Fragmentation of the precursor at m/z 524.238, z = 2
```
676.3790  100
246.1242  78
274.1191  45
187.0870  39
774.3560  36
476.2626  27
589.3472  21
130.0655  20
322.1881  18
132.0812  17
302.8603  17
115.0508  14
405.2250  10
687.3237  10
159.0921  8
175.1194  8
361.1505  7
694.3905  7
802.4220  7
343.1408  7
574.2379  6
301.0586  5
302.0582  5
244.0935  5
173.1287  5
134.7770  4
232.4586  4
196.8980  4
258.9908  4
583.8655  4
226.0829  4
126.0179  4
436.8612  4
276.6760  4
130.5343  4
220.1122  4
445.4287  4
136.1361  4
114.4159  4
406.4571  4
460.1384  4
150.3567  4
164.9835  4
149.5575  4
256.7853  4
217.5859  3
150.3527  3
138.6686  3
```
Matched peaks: y(1) = 175.1194; y(2) = 322.1881; y(4) = 574.2379; y(5) = 687.3237; y(6) = 774.3560; b(2) = 274.1191; b(3) = 361.1505; y(3)-H3PO4 = 405.2250; y(4)-H3PO4 = 476.2626; y(5)-H3PO4 = 589.3472; y(6)-H3PO4 = 676.3790; b(3)-H2O = 343.1408; a(2) = 246.1242; imm W = 159.0921
Candidate: SWSLAT[+79.9663]FR, 99%
Elemental formula: C45H67N12O15P
Calculated mass: 1046.4586 Da
Intensity explained: 62%
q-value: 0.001
Protein match: Plectin (PLEC, Q15149)
Protein positions: 1045-1052
Protein's organism: Homo sapiens
Precursor neutral mass: 1046.461 Da
Stretches of unproven order: S1-W2, A5-T6

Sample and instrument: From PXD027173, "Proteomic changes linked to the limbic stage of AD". Taxonomy: Homo sapiens. Recorded for this sample: material: brain tissue, entorhinal cortex; clinical group: Alzheimer's disease (Braak stage III-IV); extract: Fe(III)-IMAC phosphopeptide enrichment. Cleavage enzyme: trypsin. Data were collected with HCD fragmentation on Q Exactive HF.